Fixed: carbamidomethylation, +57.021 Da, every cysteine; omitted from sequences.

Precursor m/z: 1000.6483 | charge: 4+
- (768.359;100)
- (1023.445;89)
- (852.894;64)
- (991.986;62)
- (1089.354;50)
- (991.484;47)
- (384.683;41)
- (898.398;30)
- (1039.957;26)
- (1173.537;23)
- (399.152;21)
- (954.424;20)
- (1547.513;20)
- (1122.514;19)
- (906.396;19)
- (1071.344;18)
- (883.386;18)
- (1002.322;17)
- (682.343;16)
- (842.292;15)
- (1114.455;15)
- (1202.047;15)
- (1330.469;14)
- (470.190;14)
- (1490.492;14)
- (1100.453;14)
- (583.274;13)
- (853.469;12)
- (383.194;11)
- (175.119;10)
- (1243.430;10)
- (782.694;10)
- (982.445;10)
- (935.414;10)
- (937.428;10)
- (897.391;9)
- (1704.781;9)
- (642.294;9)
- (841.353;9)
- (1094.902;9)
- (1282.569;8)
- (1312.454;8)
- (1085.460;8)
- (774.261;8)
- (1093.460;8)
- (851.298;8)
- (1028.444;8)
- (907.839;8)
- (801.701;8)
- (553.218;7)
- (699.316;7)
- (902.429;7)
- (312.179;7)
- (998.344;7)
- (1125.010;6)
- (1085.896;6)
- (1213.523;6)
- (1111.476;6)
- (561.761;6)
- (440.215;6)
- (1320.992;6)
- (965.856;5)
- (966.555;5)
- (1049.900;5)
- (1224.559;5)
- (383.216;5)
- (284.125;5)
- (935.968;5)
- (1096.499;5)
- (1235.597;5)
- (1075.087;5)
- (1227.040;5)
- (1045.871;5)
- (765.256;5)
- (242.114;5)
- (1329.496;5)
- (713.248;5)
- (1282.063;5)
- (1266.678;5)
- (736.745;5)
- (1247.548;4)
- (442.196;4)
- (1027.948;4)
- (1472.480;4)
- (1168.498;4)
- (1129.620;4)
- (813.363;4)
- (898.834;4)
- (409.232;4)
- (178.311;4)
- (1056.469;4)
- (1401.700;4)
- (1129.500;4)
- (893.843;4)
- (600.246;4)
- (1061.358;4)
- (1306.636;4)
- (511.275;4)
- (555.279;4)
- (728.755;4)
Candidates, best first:
- GDGWHCECSPGSCGP[Oxidation]GLDCVPEGDALVCADPCQAHR (confidence 50%)
- GDGWHCECSPGSCGPGLDCVP[Oxidation]EGDALVCADPCQAHR (confidence 20%)
- other (confidence 30%)
Precursor neutral mass: 3998.564 Da
Annotation for the first candidate:
ion	m/z
y6	768.359
b9	1089.354
y6++	384.683
y16++	898.398
PEGD internal	399.152
y8	954.424
b14	1547.513
b9-H2O	1071.344
y7	883.386
b8	1002.322
b7	842.292
y9	1114.455
b12	1330.469
PEGDA internal	470.190
b13	1490.492
PEGDAL internal	583.274
VPEG internal	383.194
y1	175.119
b11	1243.430
y15-NH3++	841.353
b12-H2O	1312.454
y19++	1085.460
b14++	774.261
y18++ iso1	1028.444
b5	553.218
y2	312.179
y10	1213.523
y3	383.216
PEG internal	284.125
y22++	1227.040
b14-H2O++	765.256
SPG internal	242.114
b6	713.248
b13-H2O++	736.745
y7++	442.196
y18++	1027.948
b13-H2O	1472.480
a9	1061.358
y4	511.275

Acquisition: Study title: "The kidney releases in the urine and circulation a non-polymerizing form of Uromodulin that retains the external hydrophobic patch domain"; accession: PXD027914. Derived from Homo sapiens. Conditions of this sample: method: Orbitrap Fusion Lumos, trypsin digest, EThcD. Proteins were subjected to digestion with trypsin. Fragmentation method: HCD.